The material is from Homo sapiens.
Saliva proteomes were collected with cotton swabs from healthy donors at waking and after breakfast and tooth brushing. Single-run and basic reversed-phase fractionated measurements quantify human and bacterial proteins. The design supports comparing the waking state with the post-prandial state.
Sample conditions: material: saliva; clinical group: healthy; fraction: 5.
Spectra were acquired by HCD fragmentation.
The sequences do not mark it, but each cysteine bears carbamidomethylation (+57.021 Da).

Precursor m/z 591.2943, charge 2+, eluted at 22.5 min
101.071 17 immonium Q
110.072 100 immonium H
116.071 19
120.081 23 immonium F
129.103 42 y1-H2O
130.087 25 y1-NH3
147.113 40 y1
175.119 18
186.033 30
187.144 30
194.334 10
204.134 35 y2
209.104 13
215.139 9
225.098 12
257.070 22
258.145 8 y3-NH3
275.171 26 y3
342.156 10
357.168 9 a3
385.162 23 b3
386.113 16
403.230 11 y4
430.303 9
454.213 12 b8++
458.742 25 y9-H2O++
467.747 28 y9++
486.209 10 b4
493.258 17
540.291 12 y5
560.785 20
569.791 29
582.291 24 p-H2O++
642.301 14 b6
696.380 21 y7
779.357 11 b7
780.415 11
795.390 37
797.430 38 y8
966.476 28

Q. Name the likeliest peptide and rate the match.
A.
1) [Carbamyl]-GFHTGVHQAGK (almost certain)